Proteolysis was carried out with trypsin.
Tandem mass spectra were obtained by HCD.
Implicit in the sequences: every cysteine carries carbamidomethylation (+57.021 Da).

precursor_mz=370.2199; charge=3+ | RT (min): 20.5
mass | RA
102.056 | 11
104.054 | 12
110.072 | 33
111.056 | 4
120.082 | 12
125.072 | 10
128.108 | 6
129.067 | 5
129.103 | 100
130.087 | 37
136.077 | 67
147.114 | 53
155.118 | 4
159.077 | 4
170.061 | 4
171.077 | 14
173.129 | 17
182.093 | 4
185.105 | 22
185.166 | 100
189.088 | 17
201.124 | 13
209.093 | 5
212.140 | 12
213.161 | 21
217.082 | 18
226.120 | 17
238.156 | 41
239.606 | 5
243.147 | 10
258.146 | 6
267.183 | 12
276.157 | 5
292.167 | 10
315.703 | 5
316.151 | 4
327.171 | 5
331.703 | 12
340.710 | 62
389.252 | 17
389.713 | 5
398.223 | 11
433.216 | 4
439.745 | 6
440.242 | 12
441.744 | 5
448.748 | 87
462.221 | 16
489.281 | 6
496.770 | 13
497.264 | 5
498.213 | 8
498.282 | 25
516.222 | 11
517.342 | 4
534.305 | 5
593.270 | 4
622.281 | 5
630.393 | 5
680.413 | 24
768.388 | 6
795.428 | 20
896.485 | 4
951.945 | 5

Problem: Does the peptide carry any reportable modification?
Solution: Modifications to report: none.

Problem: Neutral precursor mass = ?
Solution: M = (m/z − 1.00728) × 3 = 1107.638 Da.

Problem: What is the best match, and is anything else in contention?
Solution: LVTDYKNKK, 99%

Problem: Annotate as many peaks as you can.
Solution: 129.103 = y1-H2O; 130.087 = y1-NH3; 136.077 = imm Y; 147.114 = y1; 173.129 = int. VT-CO; 185.166 = a2; 189.088 = int. TD-CO; 201.124 = int. VT; 213.161 = b2; 217.082 = int. TD; 243.147 = int. KN; 292.167 = int. YK; 316.151 = int. VTD; 340.710 = y5²⁺; 389.252 = y3; 389.713 = y6-NH3²⁺; 398.223 = y6²⁺; 439.745 = y7-H2O²⁺; 448.748 = y7²⁺; 489.281 = y8-H2O²⁺; 498.282 = y8²⁺; 534.305 = int. YKNK; 680.413 = y5; 896.485 = y7